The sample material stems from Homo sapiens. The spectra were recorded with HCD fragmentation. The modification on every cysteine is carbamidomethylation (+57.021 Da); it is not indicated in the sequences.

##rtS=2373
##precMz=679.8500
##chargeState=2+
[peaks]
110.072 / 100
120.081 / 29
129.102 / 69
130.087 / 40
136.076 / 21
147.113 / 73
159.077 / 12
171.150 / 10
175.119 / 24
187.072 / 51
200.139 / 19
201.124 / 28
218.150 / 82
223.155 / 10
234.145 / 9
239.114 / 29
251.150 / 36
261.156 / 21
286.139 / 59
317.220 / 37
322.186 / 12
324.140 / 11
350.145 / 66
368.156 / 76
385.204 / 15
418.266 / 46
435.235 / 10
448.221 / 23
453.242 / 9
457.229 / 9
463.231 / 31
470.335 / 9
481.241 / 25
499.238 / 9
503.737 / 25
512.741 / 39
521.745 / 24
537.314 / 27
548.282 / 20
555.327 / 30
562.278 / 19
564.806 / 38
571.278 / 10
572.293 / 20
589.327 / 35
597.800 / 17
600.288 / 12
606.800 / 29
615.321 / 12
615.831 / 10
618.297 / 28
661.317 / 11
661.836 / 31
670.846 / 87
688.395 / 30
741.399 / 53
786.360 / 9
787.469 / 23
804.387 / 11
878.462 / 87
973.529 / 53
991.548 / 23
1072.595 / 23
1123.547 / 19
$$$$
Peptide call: ETHLHWHTVAK 99%
Mods: none
Elemental formula: C62H91N19O16
Theoretical neutral mass: 1357.6891 Da
Precursor mass error: -2.7 ppm
Share of listed intensity explained: 71%
Bond coverage: 10 of 10
What each peak is:
147.113: y1+
218.150: y2+
317.220: y3+
418.266: y4+
555.327: y5+
741.399: y6+
878.462: y7+
991.548: y8+
564.806: y9++
615.321: y10++
368.156: b3+
481.241: b4+
618.297: b5+
804.387: b6+
521.745: b8++
571.278: b9++
606.800: b10++
129.102: y1-H2O+
130.087: y1-NH3+
200.139: y2-H2O+
201.124: y2-NH3+
537.314: y5-H2O+
973.529: y8-H2O+
350.145: b3-H2O+
463.231: b4-H2O+
600.288: b5-H2O+
786.360: b6-H2O+
512.741: b8-H2O++
1123.547: b9-H2O+
562.278: b9-H2O++
597.800: b10-H2O++
670.846: precursor-H2O++
223.155: internal HL-CO
239.114: internal TH
251.150: internal HL
110.072: immonium H